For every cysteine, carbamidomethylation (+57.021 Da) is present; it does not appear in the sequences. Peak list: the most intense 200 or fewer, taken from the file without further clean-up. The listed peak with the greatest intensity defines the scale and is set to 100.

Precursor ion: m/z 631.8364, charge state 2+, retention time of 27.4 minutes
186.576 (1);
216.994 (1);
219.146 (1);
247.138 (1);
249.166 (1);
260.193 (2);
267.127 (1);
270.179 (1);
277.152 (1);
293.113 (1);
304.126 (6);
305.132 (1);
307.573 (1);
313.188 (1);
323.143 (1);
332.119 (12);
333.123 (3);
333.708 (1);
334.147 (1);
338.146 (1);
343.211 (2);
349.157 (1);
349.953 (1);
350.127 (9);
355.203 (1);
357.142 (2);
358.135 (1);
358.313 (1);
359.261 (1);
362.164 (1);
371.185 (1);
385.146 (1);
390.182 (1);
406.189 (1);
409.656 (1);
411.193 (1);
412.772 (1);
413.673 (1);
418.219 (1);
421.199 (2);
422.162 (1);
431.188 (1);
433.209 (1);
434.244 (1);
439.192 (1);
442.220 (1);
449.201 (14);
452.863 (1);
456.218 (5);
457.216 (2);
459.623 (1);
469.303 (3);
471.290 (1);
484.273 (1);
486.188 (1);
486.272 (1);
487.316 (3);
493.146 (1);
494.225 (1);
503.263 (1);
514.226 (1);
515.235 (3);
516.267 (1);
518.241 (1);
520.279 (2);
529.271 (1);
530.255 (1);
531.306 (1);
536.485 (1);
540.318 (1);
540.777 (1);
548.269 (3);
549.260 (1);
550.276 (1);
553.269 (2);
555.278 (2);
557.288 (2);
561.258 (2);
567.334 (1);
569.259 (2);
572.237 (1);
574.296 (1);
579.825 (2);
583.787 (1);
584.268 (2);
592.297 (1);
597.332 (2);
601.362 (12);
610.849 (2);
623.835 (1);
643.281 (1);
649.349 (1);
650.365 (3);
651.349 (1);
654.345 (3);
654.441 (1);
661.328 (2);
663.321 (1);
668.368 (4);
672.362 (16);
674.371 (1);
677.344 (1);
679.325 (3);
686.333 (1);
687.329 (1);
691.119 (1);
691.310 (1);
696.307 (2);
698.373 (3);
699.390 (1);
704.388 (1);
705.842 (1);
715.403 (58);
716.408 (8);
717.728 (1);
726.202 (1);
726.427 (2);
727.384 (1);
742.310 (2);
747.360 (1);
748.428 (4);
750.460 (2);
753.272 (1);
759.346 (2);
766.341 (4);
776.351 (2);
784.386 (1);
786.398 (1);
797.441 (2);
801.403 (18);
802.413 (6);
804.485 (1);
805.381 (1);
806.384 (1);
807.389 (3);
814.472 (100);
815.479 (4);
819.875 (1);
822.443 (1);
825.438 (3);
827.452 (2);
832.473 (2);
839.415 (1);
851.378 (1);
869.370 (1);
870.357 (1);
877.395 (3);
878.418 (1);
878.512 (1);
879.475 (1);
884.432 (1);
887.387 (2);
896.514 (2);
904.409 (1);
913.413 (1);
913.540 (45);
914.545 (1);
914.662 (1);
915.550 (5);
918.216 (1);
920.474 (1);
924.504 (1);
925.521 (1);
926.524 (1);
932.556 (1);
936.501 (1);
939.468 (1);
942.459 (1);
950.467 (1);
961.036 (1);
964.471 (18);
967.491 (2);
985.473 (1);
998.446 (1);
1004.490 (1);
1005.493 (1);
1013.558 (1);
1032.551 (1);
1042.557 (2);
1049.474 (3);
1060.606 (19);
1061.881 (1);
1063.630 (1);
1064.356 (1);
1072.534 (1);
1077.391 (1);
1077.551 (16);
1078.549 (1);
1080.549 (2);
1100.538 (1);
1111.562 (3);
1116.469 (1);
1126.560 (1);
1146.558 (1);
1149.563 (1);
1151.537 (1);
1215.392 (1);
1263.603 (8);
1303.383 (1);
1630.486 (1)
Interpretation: DSFVVNNQVLK
Probability correct: 99%
Elemental formula: C56H91N15O18; Mass error: -6.7 ppm; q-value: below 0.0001; Protein: Pyrimidine-specific carbamoyl phosphate synthase-aspartate carbamoyl transferase (PDIGIT_LOCUS124, A0A9W4XFX6); Species: Periconia digitata; Residues the ladder does not order: D1-S2, L10-K11
What each peak is:
m/z 260.19: y2
m/z 332.12: b3-H2O
m/z 333.12: b3-H2O 13C
m/z 359.26: y3
m/z 431.19: b4-H2O
m/z 449.20: b4
m/z 456.22: int(VNNQ)
m/z 487.32: y4
m/z 530.26: b5-H2O
m/z 548.27: b5
m/z 601.36: y5
m/z 698.37: y6-NH3
m/z 715.40: y6
m/z 716.41: y6 13C
m/z 776.35: b7
m/z 797.44: y7-NH3
m/z 814.47: y7
m/z 815.48: y7 13C
m/z 887.39: b8-NH3
m/z 896.51: y8-NH3
m/z 904.41: b8
m/z 913.54: y8
m/z 914.55: y8 13C
m/z 985.47: b9-H2O
m/z 1060.61: y9

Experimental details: Organism(s): Periconia digitata. Experimental condition: strain: Y3 (CNCM I-4278); material: mycelium. Enzymatic digestion was performed using trypsin. What were the spectra measured on? timsTOF Pro.